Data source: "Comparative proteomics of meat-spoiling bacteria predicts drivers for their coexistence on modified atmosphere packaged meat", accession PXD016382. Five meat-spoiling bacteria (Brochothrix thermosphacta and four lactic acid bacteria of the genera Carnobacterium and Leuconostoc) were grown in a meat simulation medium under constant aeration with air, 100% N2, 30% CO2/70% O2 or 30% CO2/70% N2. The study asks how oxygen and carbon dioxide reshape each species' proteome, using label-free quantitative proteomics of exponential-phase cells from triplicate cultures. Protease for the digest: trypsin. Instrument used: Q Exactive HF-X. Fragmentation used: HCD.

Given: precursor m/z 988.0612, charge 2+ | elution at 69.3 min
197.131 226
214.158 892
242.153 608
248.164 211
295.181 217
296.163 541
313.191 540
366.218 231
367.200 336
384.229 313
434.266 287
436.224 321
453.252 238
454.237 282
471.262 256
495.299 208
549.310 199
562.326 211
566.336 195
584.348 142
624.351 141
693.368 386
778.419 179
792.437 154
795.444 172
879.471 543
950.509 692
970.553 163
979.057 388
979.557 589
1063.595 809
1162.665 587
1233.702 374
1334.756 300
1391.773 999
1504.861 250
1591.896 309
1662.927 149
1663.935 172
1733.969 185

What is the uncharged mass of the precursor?
The m/z less the proton mass (1.00728), all multiplied by 2, is 1974.108 Da.

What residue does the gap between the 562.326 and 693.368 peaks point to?
The peaks are 131.042 apart, matching methionine (M) with residue mass 131.040.

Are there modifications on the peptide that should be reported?
Modifications to report: none.

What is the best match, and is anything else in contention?
QIAASLGTAVLASVMQSVTK
Match confidence: very high

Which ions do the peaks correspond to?
248.164 (y2+ +TK), 434.266 (y4+ +SV), 562.326 (y5+ +Q), 693.368 (y6+ +M), 792.437 (y7+ +V), 879.471 (y8+ +S), 950.509 (y9+ +A), 1063.595 (y10+ +L), 1162.665 (y11+ +V), 1233.702 (y12+ +A), 1334.756 (y13+ +T), 1391.773 (y14+ +G), 1504.861 (y15+ +L), 1591.896 (y16+ +S), 1662.927 (y17+ +A), 1733.969 (y18+ +A), 242.153 (b2+ +QI), 313.191 (b3+ +A), 384.229 (b4+ +A), 471.262 (b5+ +S), 584.348 (b6+ +L), 295.181 (b3-H2O+), 296.163 (b3-NH3+), 366.218 (b4-H2O+), 367.200 (b4-NH3+), 453.252 (b5-H2O+), 454.237 (b5-NH3+), 566.336 (b6-H2O+), 795.444 (b9-H2O+), 214.158 (a2+), 979.057 (parent-H2O++), 979.557 (parent-H2O++ isotope), 1663.935 (y17+ isotope)

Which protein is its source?
Multidrug efflux MFS transporter (KII88_06715, A0AB35G0D0, Leuconostoc gelidum), residues 419 to 438 (other genes whose proteins hold it: 1).

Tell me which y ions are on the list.
y2, y4, y5, y6, y7, y8, y9, y10, y11, y12, y13, y14, y15, y16, y17 and y18.

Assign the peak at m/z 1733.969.
The peak at m/z 1733.969 is assigned to y18+, which represents the last 18 residues (AASLGTAVLASVMQSVTK), charge 1+.

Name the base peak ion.
The peak at m/z 1391.773 is assigned to y14+, which represents the last 14 residues (GTAVLASVMQSVTK), charge 1+.